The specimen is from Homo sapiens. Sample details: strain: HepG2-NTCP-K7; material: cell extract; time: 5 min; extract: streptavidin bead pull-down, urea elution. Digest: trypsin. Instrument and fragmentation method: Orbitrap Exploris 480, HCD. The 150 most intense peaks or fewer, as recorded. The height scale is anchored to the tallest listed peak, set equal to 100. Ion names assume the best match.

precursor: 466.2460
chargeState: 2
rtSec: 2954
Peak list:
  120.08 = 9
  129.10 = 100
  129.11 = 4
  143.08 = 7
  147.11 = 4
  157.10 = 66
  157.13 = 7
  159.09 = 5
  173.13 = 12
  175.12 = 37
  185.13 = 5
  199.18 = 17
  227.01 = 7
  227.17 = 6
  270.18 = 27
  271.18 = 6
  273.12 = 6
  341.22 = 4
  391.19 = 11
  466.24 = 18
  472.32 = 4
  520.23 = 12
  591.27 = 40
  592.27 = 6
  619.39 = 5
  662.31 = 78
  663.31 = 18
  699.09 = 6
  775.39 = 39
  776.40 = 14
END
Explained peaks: y(1) at 175.12; y(3) at 391.19; y(4) at 520.23; y(5) at 591.27; y(6) at 662.31; y(7) at 775.39; b(1) at 157.10; b(2) at 270.18; b(3) at 341.22; y(2)-NH3 at 273.12; a(1) at 129.10; int(AA) at 143.08; int(LA-CO) at 157.13; int(LA) at 185.13; imm R at 129.11; b(2) isotope at 271.18; y(5) isotope at 592.27; y(6) isotope at 663.31; y(7) isotope at 776.40
Proposed peptide: (carb)-ILAAETDR - 90%
Calculated monoisotopic mass: 930.4771 Da
Precursor mass error: +0.4 ppm
Intensity explained: 84%
Backbone bonds with an ion: 6 of 7
Taxon: Homo sapiens
Neutral mass: 930.477 Da
Order taken from the database: T6-D7